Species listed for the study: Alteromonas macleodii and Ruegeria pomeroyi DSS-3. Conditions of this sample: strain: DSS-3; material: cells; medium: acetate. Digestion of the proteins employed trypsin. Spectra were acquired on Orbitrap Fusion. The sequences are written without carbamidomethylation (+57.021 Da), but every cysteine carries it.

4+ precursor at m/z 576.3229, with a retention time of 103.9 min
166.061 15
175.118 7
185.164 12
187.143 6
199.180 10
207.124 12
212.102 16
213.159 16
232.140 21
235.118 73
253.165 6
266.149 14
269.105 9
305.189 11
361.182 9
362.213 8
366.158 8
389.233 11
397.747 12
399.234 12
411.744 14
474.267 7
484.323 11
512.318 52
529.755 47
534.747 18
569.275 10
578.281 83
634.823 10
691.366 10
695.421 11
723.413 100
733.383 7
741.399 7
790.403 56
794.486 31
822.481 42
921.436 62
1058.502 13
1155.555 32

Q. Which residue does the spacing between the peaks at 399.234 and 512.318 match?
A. A residue mass of 113.084, that of leucine or isoleucine (L/I), matches the observed gap of 113.084.

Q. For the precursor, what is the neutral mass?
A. The calculation (m/z − 1.00728) × 4 returns 2301.262 Da.

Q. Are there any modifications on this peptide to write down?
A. The answer is no.

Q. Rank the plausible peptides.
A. LRELPNVVLLPHMGSATLEGR
Chance of being right: 99%

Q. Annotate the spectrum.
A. y1 175.118 | y2 232.140 | y3 361.182 | y4 474.267 | y7 733.383 | y8 790.403 | y9 921.436 | y10 1058.502 | y10++ 529.755 | y11 1155.555 | y11++ 578.281 | y12++ 634.823 | y13++ 691.366 | b3 399.234 | b4 512.318 | b5++ 305.189 | b6 723.413 | b6++ 362.213 | b7 822.481 | b7++ 411.744 | y11-H2O++ 569.275 | b2-NH3 253.165 | a4 484.323 | a6 695.421 | a7 794.486 | int VL-CO 185.164 | int PH-CO 207.124 | int PN 212.102 | int VL 213.159 | int PH 235.118 | int HM 269.105 | int PHM 366.158

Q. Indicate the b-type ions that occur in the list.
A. b3, b4, b5, b6 and b7.